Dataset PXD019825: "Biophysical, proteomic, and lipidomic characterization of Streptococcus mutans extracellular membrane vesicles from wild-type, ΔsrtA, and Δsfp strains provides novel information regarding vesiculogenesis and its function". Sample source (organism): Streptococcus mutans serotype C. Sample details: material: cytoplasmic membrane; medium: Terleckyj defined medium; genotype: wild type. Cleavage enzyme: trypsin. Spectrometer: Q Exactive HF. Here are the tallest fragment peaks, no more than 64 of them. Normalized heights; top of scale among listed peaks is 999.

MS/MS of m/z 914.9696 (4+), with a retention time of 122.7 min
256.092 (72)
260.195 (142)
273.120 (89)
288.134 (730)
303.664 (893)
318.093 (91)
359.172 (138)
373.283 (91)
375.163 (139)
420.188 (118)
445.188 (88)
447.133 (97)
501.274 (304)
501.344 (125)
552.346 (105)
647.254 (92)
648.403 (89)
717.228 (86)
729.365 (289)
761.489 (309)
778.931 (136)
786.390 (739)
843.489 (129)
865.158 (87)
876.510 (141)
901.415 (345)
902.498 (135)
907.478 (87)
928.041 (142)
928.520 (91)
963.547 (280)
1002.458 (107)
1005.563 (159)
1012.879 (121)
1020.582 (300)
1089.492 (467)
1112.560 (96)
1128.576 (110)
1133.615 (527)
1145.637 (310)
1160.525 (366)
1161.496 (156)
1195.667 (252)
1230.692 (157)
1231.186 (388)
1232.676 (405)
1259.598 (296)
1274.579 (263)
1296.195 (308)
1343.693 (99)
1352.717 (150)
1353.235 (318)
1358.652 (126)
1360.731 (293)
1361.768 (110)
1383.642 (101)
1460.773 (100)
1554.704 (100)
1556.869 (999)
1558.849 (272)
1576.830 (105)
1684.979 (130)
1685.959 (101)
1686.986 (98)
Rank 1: FSANSDDSELMAVNHLAGIKPVQVQEDLFQLIK - 99%
PTMs: none | Calculated mass: 3655.8556 Da | Precursor error: -1.7 ppm | Intensity explained: 45% | Cleavages seen: 19 of 32 | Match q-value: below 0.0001 | Protein match: FAD:protein FMN transferase (IGS65_002805, A0AAX1K3V2) | Protein positions: 41-73 | Protein's organism: Streptococcus mutans | Order not fixed by the main ion series: F1-N4, S5-D7, S8-L10, A12-V13, N14-L16, G18-I19, P21-V22, I32-K33
Ions assigned:
256.092 (72) [none]
260.195 (142) [y2]
273.120 (89) [none]
288.134 (730) [b3-H2O]
303.664 (893) [none]
318.093 (91) [int SDD]
359.172 (138) [none]
373.283 (91) [y3]
375.163 (139) [none]
420.188 (118) [b4]
445.188 (88) [int DSEL]
447.133 (97) [int DDSE]
501.274 (304) [none]
501.344 (125) [y4]
552.346 (105) [none]
647.254 (92) [none]
648.403 (89) [y5]
717.228 (86) [none]
729.365 (289) [none]
761.489 (309) [y6]
778.931 (136) [y13(2+)]
786.390 (739) [none]
843.489 (129) [none]
865.158 (87) [none]
876.510 (141) [y7]
901.415 (345) [none]
902.498 (135) [none]
907.478 (87) [none]
928.041 (142) [y16(2+)]
928.520 (91) [none]
963.547 (280) [y17(2+)]
1002.458 (107) [none]
1005.563 (159) [y8]
1012.879 (121) [none]
1020.582 (300) [none]
1089.492 (467) [none]
1112.560 (96) [none]
1128.576 (110) [none]
1133.615 (527) [y9]
1145.637 (310) [y20(2+)]
1160.525 (366) [none]
1161.496 (156) [none]
1195.667 (252) [none]
1230.692 (157) [y22(2+)]
1231.186 (388) [y22(2+) isotope]
1232.676 (405) [y10]
1259.598 (296) [none]
1274.579 (263) [none]
1296.195 (308) [y23(2+)]
1343.693 (99) [y11-NH3]
1352.717 (150) [none]
1353.235 (318) [none]
1358.652 (126) [none]
1360.731 (293) [y11]
1361.768 (110) [none]
1383.642 (101) [none]
1460.773 (100) [y26(2+)]
1554.704 (100) [none]
1556.869 (999) [y13]
1558.849 (272) [none]
1576.830 (105) [none]
1684.979 (130) [y14]
1685.959 (101) [none]
1686.986 (98) [none]